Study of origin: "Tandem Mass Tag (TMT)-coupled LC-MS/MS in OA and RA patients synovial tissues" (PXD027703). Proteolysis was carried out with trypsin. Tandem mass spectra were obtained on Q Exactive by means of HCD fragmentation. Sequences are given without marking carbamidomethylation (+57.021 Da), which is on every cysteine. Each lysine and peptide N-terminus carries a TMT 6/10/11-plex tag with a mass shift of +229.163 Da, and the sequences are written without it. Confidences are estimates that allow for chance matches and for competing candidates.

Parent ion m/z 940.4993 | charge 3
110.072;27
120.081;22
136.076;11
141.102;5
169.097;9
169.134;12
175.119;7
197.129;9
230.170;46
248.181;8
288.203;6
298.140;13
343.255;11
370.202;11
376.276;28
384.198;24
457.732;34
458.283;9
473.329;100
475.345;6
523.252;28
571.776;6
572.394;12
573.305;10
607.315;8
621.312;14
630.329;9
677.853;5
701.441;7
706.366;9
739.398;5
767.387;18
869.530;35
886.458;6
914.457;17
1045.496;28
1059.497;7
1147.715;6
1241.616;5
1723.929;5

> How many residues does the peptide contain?
The peptide is 22 residues long.

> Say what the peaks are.
376.276: y1
473.329: y2
572.394: y3
701.441: y4
869.530: y6
343.255: b1
458.283: b2
573.305: b3
630.329: b4
767.387: b5
384.198: b5++
914.457: b6
457.732: b6++
1045.496: b7
523.252: b7++
571.776: b8++
1241.616: b9
621.312: b9++
677.853: b10++
706.366: b11++
739.398: a5
886.458: a6
141.102: int AP-CO
169.097: int AP
169.134: int PV-CO
197.129: int PV
298.140: int PAE
110.072: immonium H
120.081: immonium F
136.076: immonium Y
230.170: whole tag

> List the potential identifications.
LN[+0.9840]DGHFMPVLGFGTYAPAEVPK 99%